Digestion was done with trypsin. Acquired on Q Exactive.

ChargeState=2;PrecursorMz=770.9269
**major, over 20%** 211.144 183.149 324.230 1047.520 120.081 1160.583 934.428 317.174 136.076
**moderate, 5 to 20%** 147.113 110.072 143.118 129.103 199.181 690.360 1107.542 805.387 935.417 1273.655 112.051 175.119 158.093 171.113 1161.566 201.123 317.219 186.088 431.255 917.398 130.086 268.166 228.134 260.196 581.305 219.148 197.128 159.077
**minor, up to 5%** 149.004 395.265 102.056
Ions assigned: 147.11 y1 | 260.20 y2 | 317.22 y3 | 431.26 y4 | 690.36 y6 | 805.39 y7 | 934.43 y8 | 1047.52 y9 | 1160.58 y10 | 171.11 b2 | 268.17 b3 | 129.10 y1-H2O | 130.09 y1-NH3 | 917.40 y8-NH3 | 143.12 a2 | 324.23 internal-PLL | 102.06 immonium E
Interpretation: AVPLLIEDMQNGLK - near certain, 99%
Modifications: none; Calculated mass: 1539.8331 Da; Mass error: +4.0 ppm; Matched intensity: 41%; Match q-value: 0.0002; Source protein: Hexokinase (TPE_0072, S5ZRE2); Protein positions: 22-35; Order taken from the database: A1-V2, M9-Q10